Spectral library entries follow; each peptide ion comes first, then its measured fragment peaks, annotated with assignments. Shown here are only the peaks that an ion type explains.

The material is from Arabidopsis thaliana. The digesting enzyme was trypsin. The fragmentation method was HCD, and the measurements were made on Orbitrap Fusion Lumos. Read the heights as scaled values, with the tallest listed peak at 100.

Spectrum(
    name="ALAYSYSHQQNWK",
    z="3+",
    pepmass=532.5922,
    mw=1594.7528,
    peakList=[(136.075, 68, "Y immonium"), (147.113, 50, "y1"), (157.133, 100, "a2"), (159.092, 12, "W immonium"), (185.128, 52, "b2"), (256.165, 11, "b3"), (333.190, 14, "y2"), (420.710, 12, "y6(2+)"), (545.758, 19, "y8(2+)"), (589.273, 39, "y9(2+)"), (670.806, 38, "y10(2+)"), (671.313, 45, "y10(2+) iso1"), (697.317, 10, "y11-18(2+)"), (703.352, 14, "y5"), (706.324, 56, "y11(2+)"), (840.409, 17, "y6"), (927.448, 23, "y7"), (1177.534, 13, "y9")]
)
Match probability: 99%

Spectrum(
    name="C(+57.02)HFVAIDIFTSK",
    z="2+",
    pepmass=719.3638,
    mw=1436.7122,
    peakList=[(129.102, 17, "y1-18"), (130.086, 6, "y1-17"), (133.043, 3, "a1"), (147.113, 12, "y1"), (201.123, 3, "int ID-28"), (216.134, 4, "y2-18"), (229.119, 3, "int ID"), (234.145, 19, "y2"), (247.144, 3, "int FV"), (257.139, 3, "int HF-28"), (261.159, 3, "int IF"), (270.102, 13, "a2"), (280.087, 4, "b2-18"), (285.135, 4, "int HF"), (298.097, 100, "b2"), (300.156, 6, "int AID"), (318.182, 4, "int FVA"), (335.193, 20, "y3"), (399.225, 4, "int VAID"), (413.239, 3, "int AIDI"), (427.159, 4, "b3-18"), (445.166, 53, "b3"), (464.252, 3, "y4-18"), (482.262, 20, "y4"), (516.241, 5, "a4"), (544.235, 16, "b4"), (595.346, 15, "y5"), (615.273, 13, "b5"), (639.351, 10, "y11(2+)"), (710.367, 20, "y6"), (728.358, 7, "b6"), (823.456, 11, "y7"), (825.376, 3, "b7-18"), (843.387, 20, "b7"), (894.497, 29, "y8"), (956.472, 11, "b8"), (993.564, 31, "y9"), (1122.619, 3, "y10-18"), (1140.632, 41, "y10")]
)
Match probability: 99%

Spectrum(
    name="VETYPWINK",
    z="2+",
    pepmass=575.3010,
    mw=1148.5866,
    peakList=[(129.102, 21, "y1-18"), (130.086, 8, "y1-17"), (136.076, 72, "Y immonium"), (147.113, 19, "y1"), (201.124, 87, "a2"), (229.119, 70, "b2"), (261.156, 27, "y2"), (312.156, 21, "b3-18"), (329.188, 16, "y5(2+)"), (330.167, 14, "b3"), (374.241, 21, "y3"), (397.225, 16, "int PWI"), (511.265, 11, "int PWIN"), (560.317, 9, "y4"), (640.345, 7, "y5-17"), (657.373, 100, "y5"), (820.438, 19, "y6"), (921.486, 43, "y7"), (1050.525, 13, "y8")]
)
Match probability: 99%

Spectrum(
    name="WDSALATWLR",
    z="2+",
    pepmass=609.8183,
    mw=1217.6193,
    peakList=[(159.092, 75, "W immonium"), (175.119, 17, "y1"), (271.178, 4, "y2-17"), (274.118, 5, "a2"), (288.204, 6, "y2"), (302.114, 23, "b2"), (371.135, 6, "b3-18"), (387.187, 4, "int DSAL"), (389.146, 12, "b3"), (442.174, 5, "b4-18"), (460.187, 4, "b4"), (474.283, 11, "y3"), (575.330, 31, "y4"), (601.310, 6, "p-17(2+)"), (646.369, 86, "y5"), (759.452, 59, "y6"), (830.488, 33, "y7"), (917.520, 100, "y8"), (1014.534, 5, "y9-18"), (1032.547, 58, "y9")]
)
Match probability: 99%

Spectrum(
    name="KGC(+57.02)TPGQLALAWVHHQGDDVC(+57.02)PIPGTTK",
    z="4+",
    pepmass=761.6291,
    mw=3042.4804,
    peakList=[(159.091, 8, "W immonium"), (183.149, 7, "int PI-28"), (211.144, 3, "int PI"), (248.160, 3, "y2"), (256.129, 3, "int TPG"), (275.125, 3, "int HH"), (283.140, 5, "int PGQ"), (346.155, 2, "b3"), (349.208, 3, "y3"), (357.176, 7, "int PGTT"), (365.171, 5, "b7(2+)"), (371.176, 4, "int C(+57.02)PI"), (406.230, 3, "y4"), (421.713, 9, "b8(2+)"), (428.223, 3, "y8-18(2+)"), (429.192, 4, "b4-18"), (437.228, 7, "y8(2+)"), (447.203, 8, "b4"), (457.232, 7, "b9(2+)"), (467.262, 4, "int PGQLA"), (485.272, 12, "y5-18"), (503.283, 100, "y5"), (513.772, 3, "b10(2+)"), (549.297, 2, "b11(2+)"), (601.277, 5, "b6"), (616.368, 4, "y6"), (685.330, 2, "y13-18(2+)"), (691.332, 23, "b19(3+)"), (713.420, 44, "y7"), (724.356, 3, "b20(3+)"), (729.336, 33, "b7"), (777.696, 3, "b21(3+)"), (828.922, 2, "b15(2+)"), (842.420, 13, "b8"), (856.423, 2, "y8-17"), (873.452, 14, "y8"), (892.958, 3, "b16(2+)"), (913.457, 21, "b9"), (973.962, 5, "y17(2+)"), (974.467, 7, "y17(2+) iso1"), (978.976, 4, "b18(2+)"), (1009.481, 8, "y18(2+)"), (1026.538, 5, "b10"), (1027.984, 3, "b19-17(2+)"), (1036.493, 18, "b19(2+)"), (1066.022, 7, "y19(2+)"), (1086.026, 14, "b20(2+)"), (1097.578, 8, "b11"), (1101.539, 4, "y20(2+)"), (1166.041, 4, "b21(2+)"), (1259.594, 4, "y12"), (1382.726, 3, "b13"), (1524.718, 3, "y14"), (1525.709, 3, "y14 iso1")]
)
Match probability: 99%

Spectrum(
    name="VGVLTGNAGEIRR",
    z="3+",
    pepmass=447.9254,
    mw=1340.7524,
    peakList=[(129.102, 25, "a2"), (157.097, 16, "b2"), (159.076, 4, "int TG"), (172.072, 7, "int GN"), (175.119, 18, "y1"), (185.165, 8, "int VL-28"), (187.144, 6, "int LT-28"), (197.128, 2, "int LT-18"), (213.160, 4, "int VL"), (215.139, 5, "int LT"), (256.166, 13, "b3"), (270.182, 4, "int GVL"), (273.120, 3, "int TGN"), (408.229, 2, "y7(2+)"), (436.739, 25, "y8(2+)"), (444.303, 5, "y3"), (478.257, 3, "y9-18(2+)"), (478.753, 4, "y9-17(2+)"), (487.263, 87, "y9(2+)"), (534.800, 8, "y10-18(2+)"), (543.805, 97, "y10(2+)"), (593.339, 25, "y11(2+)"), (612.844, 6, "y12-18(2+)"), (613.343, 12, "y5-17"), (621.850, 100, "y12(2+)"), (630.371, 3, "y5"), (855.447, 5, "y8-17"), (872.469, 4, "y8"), (956.492, 5, "y9-17"), (973.520, 3, "y9")]
)
Match probability: 99%